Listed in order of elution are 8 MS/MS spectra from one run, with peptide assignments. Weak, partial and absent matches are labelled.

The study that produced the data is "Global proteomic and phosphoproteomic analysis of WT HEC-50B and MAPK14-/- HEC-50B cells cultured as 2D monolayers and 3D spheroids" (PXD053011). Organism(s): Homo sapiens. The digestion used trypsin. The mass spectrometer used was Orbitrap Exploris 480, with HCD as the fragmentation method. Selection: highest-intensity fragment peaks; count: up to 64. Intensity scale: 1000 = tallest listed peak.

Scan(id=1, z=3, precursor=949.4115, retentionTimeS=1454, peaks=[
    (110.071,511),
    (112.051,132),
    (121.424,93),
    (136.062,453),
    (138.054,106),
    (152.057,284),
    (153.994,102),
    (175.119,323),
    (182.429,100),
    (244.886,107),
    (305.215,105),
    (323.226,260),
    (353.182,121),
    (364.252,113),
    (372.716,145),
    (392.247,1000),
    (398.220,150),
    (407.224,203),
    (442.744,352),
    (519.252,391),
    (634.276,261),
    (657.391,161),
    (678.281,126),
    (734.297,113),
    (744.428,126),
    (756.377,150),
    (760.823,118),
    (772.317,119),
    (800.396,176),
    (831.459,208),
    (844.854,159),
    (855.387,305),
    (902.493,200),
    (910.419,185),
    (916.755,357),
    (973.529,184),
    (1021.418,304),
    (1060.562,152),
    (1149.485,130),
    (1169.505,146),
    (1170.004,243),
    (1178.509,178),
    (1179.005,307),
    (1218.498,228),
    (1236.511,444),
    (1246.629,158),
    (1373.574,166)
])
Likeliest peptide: [TMTpro]-SPPASSAASADQHSQSGSSS[Phospho]DNTER as its M+1 isotope (30%); else [TMTpro]-SPPASSAASADQHSQSGS[Phospho]SSDNTER as its M+1 isotope (30%); else [TMTpro]-SPPASSAASADQHSQSGSS[Phospho]SDNTER as its M+1 isotope (25%); else [TMTpro]-SPPASSAASADQHSQS[Phospho]GSSSDNTER as its M+1 isotope (15%)
Protein match: YY1-associated factor 2 (YAF2, Q8IY57)
Location: 136-160
Identified fragments (best match): 175.119 [y1], 519.252 [y4], 634.276 [y5], 392.247 [b1], 657.391 [b4], 744.428 [b5], 831.459 [b6], 902.493 [b7], 973.529 [b8], 1060.562 [b9], 1246.629 [b11], 756.377 [b13^2], 1021.418 [y10-98], 1149.485 [y11-98], 1236.511 [y12-98], 1373.574 [y13-98], 1178.509 [y24-98^2], 1218.498 [y24-18^2], 364.252 [a1], 353.182 [internal PPAS], 110.071 [H immonium], 305.215 [tag ion], 1179.005 [y24-98^2 isotope]

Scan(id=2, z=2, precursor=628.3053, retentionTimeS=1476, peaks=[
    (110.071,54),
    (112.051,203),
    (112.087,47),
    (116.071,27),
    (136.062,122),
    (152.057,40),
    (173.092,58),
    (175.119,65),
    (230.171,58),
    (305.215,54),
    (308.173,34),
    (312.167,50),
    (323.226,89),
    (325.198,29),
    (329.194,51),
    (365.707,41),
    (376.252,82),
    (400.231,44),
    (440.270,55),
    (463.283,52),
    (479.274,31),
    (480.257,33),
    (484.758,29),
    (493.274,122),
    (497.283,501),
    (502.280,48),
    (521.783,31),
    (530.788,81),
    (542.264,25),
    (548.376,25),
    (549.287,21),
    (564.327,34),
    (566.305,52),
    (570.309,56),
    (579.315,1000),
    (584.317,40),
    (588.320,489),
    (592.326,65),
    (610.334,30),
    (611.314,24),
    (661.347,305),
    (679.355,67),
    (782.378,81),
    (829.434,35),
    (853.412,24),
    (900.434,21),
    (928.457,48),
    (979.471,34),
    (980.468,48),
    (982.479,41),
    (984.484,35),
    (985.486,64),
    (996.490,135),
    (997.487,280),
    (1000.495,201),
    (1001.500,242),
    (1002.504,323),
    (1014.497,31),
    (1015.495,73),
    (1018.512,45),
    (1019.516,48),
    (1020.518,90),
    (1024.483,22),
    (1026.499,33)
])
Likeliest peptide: [TMTpro]-ASES[Phospho]PARGP (99%)
Mods: a TMTpro tag on the N-terminus and phosphorylation on S4
Protein match: Cytoplasmic dynein 1 light intermediate chain 2 (DYNC1LI2, O43237)
Location: 380-388
Identified fragments: 116.071 [y1], 173.092 [y2], 329.194 [y3], 400.231 [y4], 497.283 [y5], 376.252 [b1], 463.283 [b2], 592.326 [b3], 542.264 [b7^2], 312.167 [y3-17], 480.257 [y5-17], 566.305 [y6-98], 782.378 [y8-98], 661.347 [b4-98], 829.434 [b6-98], 493.274 [b7-98^2], 521.783 [b8-98^2], 564.327 [a3], 579.315 [precursor-98^2], 325.198 [internal PAR], 112.087 [R-17 immonium], 305.215 [tag ion]

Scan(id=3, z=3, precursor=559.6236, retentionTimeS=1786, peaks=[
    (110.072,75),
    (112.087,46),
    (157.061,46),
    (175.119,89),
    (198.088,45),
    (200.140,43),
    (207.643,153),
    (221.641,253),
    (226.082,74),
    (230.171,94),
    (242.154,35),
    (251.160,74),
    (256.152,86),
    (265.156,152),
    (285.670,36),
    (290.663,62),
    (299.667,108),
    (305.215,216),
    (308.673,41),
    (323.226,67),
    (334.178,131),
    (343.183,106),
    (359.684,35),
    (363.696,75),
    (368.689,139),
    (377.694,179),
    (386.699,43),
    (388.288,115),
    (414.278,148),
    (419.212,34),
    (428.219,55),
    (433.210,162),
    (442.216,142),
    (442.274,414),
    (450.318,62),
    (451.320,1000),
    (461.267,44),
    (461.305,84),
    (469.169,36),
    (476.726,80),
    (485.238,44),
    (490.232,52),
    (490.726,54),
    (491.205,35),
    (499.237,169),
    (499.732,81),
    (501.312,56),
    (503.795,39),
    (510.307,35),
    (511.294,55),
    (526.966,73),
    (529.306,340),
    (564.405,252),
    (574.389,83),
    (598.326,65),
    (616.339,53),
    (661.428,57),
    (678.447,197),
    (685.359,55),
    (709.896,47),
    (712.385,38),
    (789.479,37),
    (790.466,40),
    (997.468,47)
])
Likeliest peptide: [TMTpro]-HSSS[Phospho]SENIK[TMTpro] (80%); else [TMTpro]-HSS[Phospho]SSENIK[TMTpro] (10%); else [TMTpro]-HSSSS[Phospho]ENIK[TMTpro] (5%)
Protein match: Protein phosphatase Slingshot homolog 2 (SSH2, Q76I76)
Location: 1214-1222
Identified fragments (best match): 451.320 [y1], 564.405 [y2], 678.447 [y3], 442.274 [b1], 221.641 [b1^2], 529.306 [b2], 265.156 [b2^2], 616.339 [b3], 308.673 [b3^2], 789.479 [y4-18], 790.466 [y4-17], 511.294 [b2-18], 256.152 [b2-18^2], 598.326 [b3-18], 299.667 [b3-18^2], 685.359 [b4-98], 343.183 [b4-98^2], 386.699 [b5-98^2], 491.205 [b6-18^2], 414.278 [a1], 501.312 [a2], 526.966 [precursor-98^3], 110.072 [H immonium], 305.215 [tag ion]

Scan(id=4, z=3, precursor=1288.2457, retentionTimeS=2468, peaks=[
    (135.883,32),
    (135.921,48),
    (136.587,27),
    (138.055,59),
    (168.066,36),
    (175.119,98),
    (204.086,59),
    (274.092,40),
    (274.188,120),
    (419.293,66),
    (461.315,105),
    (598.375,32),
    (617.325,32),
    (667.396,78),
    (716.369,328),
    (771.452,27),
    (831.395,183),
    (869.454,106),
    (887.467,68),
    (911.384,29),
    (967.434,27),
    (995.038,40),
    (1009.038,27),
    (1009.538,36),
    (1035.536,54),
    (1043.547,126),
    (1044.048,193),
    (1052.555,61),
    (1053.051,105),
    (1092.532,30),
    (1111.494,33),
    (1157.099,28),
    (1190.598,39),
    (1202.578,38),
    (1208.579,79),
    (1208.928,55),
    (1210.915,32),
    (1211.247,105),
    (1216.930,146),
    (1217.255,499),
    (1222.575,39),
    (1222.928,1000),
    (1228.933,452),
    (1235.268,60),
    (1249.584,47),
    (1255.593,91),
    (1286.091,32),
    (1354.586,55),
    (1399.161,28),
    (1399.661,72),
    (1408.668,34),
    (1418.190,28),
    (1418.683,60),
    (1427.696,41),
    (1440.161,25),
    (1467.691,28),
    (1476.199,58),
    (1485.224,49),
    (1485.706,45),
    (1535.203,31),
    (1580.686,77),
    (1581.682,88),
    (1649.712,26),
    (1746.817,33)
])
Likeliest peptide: [TMTpro]-RHS[Phospho]SDINHLVTQGRES[Phospho]PEGSYTDDANQEVR as its M+1 isotope (75%); else [TMTpro]-RHSS[Phospho]DINHLVTQGRES[Phospho]PEGSYTDDANQEVR as its M+1 isotope (15%)
Protein match: Formin-binding protein 1-like (FNBP1L, Q5T0N5)
Location: 486-515
Identified fragments (best match): 175.119 [y1], 274.188 [y2], 716.369 [y6], 831.395 [y7], 1354.586 [y12], 1580.686 [y14], 461.315 [b1], 598.375 [b2], 967.434 [b5], 1649.712 [y15-98], 1399.161 [y25-98^2], 667.396 [b3-98], 869.454 [b5-98], 617.325 [b8-98^2], 1009.038 [b15-98^2], 1092.532 [b16-98^2], 1009.538 [b15-98^2 isotope], 1399.661 [y25-98^2 isotope], 1581.682 [y14 isotope]

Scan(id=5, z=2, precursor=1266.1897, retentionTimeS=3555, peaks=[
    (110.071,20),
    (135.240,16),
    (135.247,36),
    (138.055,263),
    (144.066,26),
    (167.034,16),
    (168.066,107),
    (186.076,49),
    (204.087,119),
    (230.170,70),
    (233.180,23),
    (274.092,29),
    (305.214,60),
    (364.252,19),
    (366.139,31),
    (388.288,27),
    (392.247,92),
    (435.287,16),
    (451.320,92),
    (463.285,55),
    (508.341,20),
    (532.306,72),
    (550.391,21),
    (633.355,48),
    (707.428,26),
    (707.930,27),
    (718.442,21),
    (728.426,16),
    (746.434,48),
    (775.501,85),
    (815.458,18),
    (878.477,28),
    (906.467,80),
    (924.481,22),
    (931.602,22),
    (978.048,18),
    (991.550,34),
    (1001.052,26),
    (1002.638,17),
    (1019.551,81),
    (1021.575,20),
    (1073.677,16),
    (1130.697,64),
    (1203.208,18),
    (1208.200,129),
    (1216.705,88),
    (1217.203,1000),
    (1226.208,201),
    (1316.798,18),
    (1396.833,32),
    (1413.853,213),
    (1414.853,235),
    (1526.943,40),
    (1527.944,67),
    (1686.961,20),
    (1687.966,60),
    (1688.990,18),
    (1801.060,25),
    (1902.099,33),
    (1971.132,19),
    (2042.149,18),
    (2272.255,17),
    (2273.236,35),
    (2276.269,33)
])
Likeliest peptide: [TMTpro]-SAS[Phospho]TLC[Carbamidomethyl]LPSVGAARPQVK[TMTpro] as its M+1 isotope (85%); else [TMTpro]-SAST[Phospho]LC[Carbamidomethyl]LPSVGAARPQVK[TMTpro] as its M+1 isotope (10%)
Mods: a TMTpro tag on the N-terminus, phosphorylation on S3, carbamidomethylation on C6 and a TMTpro tag on K18
Identified fragments (best match): 451.320 [y1], 550.391 [y2], 775.501 [y4], 931.602 [y5], 1002.638 [y6], 1073.677 [y7], 1130.697 [y8], 1316.798 [y10], 1413.853 [y11], 707.428 [y11^2], 1526.943 [y12], 1686.961 [y13], 392.247 [b1], 463.285 [b2], 1396.833 [y11-17], 532.306 [b3-98], 633.355 [b4-98], 746.434 [b5-98], 906.467 [b6-98], 1019.551 [b7-98], 991.550 [b17-98^2], 364.252 [a1], 435.287 [a2], 1216.705 [precursor-98^2], 305.214 [tag ion], 707.930 [y11^2 isotope], 1217.203 [precursor-98^2 isotope], 1414.853 [y11 isotope], 1527.944 [y12 isotope], 1687.966 [y13 isotope]

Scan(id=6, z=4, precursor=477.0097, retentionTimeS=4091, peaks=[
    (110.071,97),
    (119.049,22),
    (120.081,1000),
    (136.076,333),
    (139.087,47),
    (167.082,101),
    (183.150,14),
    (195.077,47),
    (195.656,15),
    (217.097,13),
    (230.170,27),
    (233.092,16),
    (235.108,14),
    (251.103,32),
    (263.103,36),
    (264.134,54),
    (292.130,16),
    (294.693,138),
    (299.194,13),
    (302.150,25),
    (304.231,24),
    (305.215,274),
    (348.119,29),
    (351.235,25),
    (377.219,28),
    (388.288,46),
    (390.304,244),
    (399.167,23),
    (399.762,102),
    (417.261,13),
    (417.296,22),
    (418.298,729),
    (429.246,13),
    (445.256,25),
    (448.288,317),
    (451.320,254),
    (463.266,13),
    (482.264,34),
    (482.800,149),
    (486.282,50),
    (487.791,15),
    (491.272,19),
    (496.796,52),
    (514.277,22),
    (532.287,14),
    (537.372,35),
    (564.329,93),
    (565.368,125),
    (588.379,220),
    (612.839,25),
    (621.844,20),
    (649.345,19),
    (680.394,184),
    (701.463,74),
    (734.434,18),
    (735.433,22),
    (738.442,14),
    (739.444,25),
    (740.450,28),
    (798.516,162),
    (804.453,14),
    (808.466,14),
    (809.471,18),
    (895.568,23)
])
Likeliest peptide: [TMTpro]-LFDYS[Phospho]PPLHK[TMTpro] (99%)
Mods: a TMTpro tag on the N-terminus, phosphorylation on S5 and a TMTpro tag on K10
Protein match: Bcl-2-associated transcription factor 1 (BCLAF1, Q9NYF8)
Location: 508-517
Identified fragments: 451.320 [y1], 588.379 [y2], 294.693 [y2^2], 701.463 [y3], 351.235 [y3^2], 798.516 [y4], 399.762 [y4^2], 895.568 [y5], 448.288 [y5^2], 299.194 [y5^3], 418.298 [b1], 565.368 [b2], 680.394 [b3], 482.800 [y6-98^2], 564.329 [y7-98^2], 621.844 [y8-98^2], 390.304 [a1], 537.372 [a2], 235.108 [internal FD-28], 263.103 [internal FD], 445.256 [internal PPLH], 110.071 [H immonium], 120.081 [F immonium], 136.076 [Y immonium], 305.215 [tag ion]

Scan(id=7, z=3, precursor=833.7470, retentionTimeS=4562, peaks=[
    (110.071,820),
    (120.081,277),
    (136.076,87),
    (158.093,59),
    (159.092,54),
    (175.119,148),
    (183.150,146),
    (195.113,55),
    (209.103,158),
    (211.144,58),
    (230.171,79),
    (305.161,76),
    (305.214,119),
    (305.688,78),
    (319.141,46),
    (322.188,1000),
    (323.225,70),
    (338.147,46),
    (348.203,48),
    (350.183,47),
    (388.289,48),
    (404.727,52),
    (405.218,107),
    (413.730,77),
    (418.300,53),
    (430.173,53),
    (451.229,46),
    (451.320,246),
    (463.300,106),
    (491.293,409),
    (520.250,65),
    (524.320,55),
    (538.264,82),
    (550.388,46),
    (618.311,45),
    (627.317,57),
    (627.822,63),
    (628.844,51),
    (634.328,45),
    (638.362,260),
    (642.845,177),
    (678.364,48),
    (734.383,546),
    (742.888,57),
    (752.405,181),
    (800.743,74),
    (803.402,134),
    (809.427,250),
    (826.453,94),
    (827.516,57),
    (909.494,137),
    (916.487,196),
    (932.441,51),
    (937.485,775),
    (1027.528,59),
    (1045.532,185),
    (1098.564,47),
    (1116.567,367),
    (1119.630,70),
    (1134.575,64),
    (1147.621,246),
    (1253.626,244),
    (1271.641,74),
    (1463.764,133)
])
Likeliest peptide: [TMTpro]-WFNGQPIHAELS[Phospho]PVTDFR as its M+1 isotope (99%)
Mods: a TMTpro tag on the N-terminus and phosphorylation on S12
Protein match: Splicing factor U2AF 35 kDa subunit (U2AF1, Q01081)
Location: 134-151
Identified fragments: 175.119 [y1], 322.188 [y2], 538.264 [y4], 734.383 [y6], 491.293 [b1], 638.362 [b2], 752.405 [b3], 809.427 [b4], 937.485 [b5], 1147.621 [b7], 642.845 [b8^2], 678.364 [b9^2], 742.888 [b10^2], 158.093 [y1-17], 305.161 [y2-17], 520.250 [y4-18], 803.402 [y7-98], 916.487 [y8-98], 1045.532 [y9-98], 1116.567 [y10-98], 1253.626 [y11-98], 627.317 [y11-98^2], 1463.764 [y13-98], 634.328 [b8-17^2], 463.300 [a1], 909.494 [a5], 1119.630 [a7], 183.150 [internal PI-28], 209.103 [internal HA], 211.144 [internal PI], 319.141 [internal FNG], 338.147 [internal HAE], 348.203 [internal PIH], 451.229 [internal IHAE], 110.071 [H immonium], 120.081 [F immonium], 159.092 [W immonium], 305.214 [tag ion], 627.822 [y11-98^2 isotope]

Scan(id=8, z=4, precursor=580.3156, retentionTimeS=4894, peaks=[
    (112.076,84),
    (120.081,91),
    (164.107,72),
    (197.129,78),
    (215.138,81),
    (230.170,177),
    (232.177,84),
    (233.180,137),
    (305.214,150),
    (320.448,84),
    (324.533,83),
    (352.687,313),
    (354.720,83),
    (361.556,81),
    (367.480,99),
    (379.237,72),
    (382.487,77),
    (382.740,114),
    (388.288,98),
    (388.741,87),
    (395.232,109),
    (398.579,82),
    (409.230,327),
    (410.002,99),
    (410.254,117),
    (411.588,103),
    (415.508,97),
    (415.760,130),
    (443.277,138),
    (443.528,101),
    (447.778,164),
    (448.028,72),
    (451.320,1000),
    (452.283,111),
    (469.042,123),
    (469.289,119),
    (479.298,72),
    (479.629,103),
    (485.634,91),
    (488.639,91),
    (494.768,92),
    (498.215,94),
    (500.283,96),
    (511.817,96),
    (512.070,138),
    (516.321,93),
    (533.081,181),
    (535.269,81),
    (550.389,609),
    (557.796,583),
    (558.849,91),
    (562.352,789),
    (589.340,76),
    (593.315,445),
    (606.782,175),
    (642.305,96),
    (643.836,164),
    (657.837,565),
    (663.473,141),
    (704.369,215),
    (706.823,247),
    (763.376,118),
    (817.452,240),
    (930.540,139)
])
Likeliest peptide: [TMTpro]-FHDIIS[Phospho]DAEIEIVK[TMTpro] as its M+1 isotope (99%)
Mods: a TMTpro tag on the N-terminus, phosphorylation on S6 and a TMTpro tag on K14
Protein match: Prolyl 4-hydroxylase subunit alpha-1 (P4HA1, P13674)
Location: 340-353
Identified fragments: 451.320 [y1], 550.389 [y2], 663.473 [y3], 452.283 [b1], 589.340 [b2], 704.369 [b3], 352.687 [b3^2], 817.452 [b4], 409.230 [b4^2], 930.540 [b5], 606.782 [b7^2], 642.305 [b8^2], 706.823 [b9^2], 763.376 [b10^2], 500.283 [b6-98^2], 557.796 [b7-98^2], 593.315 [b8-98^2], 657.837 [b9-98^2], 120.081 [F immonium], 305.214 [tag ion]